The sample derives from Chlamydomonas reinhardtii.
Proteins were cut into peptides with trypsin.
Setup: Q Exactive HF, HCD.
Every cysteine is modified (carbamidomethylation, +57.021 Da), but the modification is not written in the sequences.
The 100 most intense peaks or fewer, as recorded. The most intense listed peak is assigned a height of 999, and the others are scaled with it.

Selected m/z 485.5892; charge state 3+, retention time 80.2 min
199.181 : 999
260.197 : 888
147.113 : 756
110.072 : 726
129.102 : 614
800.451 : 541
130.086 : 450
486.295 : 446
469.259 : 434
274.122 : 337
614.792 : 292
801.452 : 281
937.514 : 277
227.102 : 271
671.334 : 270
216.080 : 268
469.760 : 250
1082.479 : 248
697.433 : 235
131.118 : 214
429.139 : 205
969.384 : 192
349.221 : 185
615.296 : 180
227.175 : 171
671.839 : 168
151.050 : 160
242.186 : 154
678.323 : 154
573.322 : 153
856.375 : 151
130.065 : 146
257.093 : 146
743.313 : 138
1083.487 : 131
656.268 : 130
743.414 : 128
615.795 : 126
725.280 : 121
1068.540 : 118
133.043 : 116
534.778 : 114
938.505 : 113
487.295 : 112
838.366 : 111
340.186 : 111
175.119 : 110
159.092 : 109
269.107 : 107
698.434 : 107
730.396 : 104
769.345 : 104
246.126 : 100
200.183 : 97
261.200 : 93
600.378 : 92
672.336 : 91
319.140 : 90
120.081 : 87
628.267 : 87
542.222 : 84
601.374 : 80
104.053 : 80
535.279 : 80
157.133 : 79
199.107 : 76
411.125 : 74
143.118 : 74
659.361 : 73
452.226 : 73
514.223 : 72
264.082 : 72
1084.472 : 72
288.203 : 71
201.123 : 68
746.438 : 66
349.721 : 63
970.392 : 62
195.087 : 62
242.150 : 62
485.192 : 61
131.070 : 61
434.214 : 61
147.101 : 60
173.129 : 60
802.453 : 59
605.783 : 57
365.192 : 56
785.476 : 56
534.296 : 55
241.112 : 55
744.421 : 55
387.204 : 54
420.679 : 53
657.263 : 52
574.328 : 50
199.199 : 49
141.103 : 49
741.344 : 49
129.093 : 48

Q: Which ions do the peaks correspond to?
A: 147.113: y1 +K, 260.197: y2 +L, 573.322: y5 +SPE, 800.451: y8 +GGL, 937.514: y9 +H, 469.259: y9^2+, 1068.540: y10 +M, 534.778: y10^2+, 614.792: y11^2+ +C, 671.334: y12^2+ +L, 227.175: b2 +IL, 387.204: b3 +C, 769.345: b7, 129.102: y1-H2O, 130.086: y1-NH3, 242.186: y2-H2O, 605.783: y11-H2O^2+, 199.181: a2, 173.129: internal LS-CO, 195.087: internal HG, 199.107: internal PE-CO, 201.123: internal LS, 227.102: internal PE, 241.112: internal MH-CO, 246.126: internal LC-CO, 269.107: internal MH, 274.122: internal LC, 340.186: internal PEL, 365.192: internal HGGL, 429.139: internal CMH, 542.222: internal LCMH, 104.053: imm(M), 110.072: imm(H), 133.043: imm(C(cam)), 200.183: a2 iso1, 261.200: y2 iso1, 469.760: y9^2+ iso1, 535.279: y10^2+ iso1, 574.328: y5 iso1, 615.296: y11^2+ iso1, 615.795: y11^2+ iso2, 671.839: y12^2+ iso1, 672.336: y12^2+ iso2, 801.452: y8 iso1, 802.453: y8 iso2

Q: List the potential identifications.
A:
1. ILCMHGGLSPELK | 0.99

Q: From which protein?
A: Serine/threonine-protein phosphatase (CHLRE_06g292550v5, Q9XGU3), residues 166 to 178.